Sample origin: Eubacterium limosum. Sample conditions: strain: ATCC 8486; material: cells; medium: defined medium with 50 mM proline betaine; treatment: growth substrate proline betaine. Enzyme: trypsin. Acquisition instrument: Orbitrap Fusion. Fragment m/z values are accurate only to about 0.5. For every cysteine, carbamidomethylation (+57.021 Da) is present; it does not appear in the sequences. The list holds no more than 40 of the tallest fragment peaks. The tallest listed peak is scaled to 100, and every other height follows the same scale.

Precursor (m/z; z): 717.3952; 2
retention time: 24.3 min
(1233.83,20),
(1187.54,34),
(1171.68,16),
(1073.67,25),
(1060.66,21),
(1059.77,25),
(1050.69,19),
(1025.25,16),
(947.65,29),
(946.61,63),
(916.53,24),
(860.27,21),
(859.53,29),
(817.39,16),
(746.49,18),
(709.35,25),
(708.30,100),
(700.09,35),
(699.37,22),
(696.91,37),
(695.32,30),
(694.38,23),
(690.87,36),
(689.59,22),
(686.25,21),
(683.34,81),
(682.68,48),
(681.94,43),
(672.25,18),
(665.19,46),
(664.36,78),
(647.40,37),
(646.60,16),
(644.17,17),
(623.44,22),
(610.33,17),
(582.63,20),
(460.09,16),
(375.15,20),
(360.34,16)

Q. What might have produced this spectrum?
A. TSDAISLVTVGDKK
ID confidence: very strong

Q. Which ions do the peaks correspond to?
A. b4+ (375.15), y12++ (623.44), y6+ (647.40), prec-H2O++ (708.30), y7+ (746.49), y8+ (859.53), y9+ (946.61), y9+ iso1 (947.65), y10+ (1059.77), y10+ iso1 (1060.66)

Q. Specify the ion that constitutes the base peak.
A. m/z 708.30 is prec-H2O++: the whole peptide after loss of water.

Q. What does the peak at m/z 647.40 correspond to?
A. The peak at m/z 647.40 is y6+: the last 6 residues (TVGDKK), charge 1+.

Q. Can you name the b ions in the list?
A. b4.